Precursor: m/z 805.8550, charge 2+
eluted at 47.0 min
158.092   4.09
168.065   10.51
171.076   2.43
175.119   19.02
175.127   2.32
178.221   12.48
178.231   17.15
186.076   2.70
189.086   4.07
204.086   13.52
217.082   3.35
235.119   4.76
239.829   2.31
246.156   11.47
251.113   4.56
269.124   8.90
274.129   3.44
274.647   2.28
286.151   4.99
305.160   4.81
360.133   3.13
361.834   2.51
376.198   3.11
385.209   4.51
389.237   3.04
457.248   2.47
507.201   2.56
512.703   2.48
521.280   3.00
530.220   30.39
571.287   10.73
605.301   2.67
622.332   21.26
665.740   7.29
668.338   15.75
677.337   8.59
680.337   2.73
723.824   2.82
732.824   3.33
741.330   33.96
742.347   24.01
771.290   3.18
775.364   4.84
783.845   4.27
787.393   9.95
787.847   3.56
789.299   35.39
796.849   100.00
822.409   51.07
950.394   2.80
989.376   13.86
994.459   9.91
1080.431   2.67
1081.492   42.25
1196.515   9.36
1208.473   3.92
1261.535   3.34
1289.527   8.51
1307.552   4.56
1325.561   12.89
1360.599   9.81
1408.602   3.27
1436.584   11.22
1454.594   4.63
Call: EREDSGDAETQAFR, probability 99%
Elemental formula: C64H99N21O28; Bond coverage: 10 of 13; From protein: Bromodomain-containing protein 7 (Brd7, O88665); Organism: Mus musculus; Neutral mass: 1609.695 Da; Order not shown by the fragments: G6-D7, A8-E9, Q11-A12
Marked peaks:
| m/z | ion |
|---|---|
| 175.119 | y1 |
| 521.280 | y4 |
| 622.332 | y5 |
| 822.409 | y7 |
| 994.459 | y9 |
| 1081.492 | y10 |
| 1196.515 | y11 |
| 1325.561 | y12 |
| 741.330 | y13++ |
| 286.151 | b2 |
| 530.220 | b4 |
| 789.299 | b7 |
| 989.376 | b9 |
| 1289.527 | b12 |
| 1436.584 | b13 |
| 158.092 | y1-NH3 |
| 305.160 | y2-NH3 |
| 376.198 | y3-NH3 |
| 605.301 | y5-NH3 |
| 1307.552 | y12-H2O |
| 732.824 | y13-NH3++ |
| 269.124 | b2-NH3 |
| 771.290 | b7-H2O |
| 1261.535 | a12 |
| 1408.602 | a13 |
| 796.849 | parent-H2O++ |

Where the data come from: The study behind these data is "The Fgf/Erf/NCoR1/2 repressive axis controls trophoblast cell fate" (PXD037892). The analysed material came from Mus musculus. Conditions of this sample: strain: TSGFP trophoblast stem cell line; material: trophoblast stem cells; genotype: Tbl1x-3xFlag overexpression; treatment: PD0325901; dose: 3 µM; extract: anti-FLAG co-immunoprecipitation of nuclear extract, on-bead digest; method: Orbitrap Fusion Lumos. Proteolysis was carried out with trypsin. Fragmentation was done with HCD.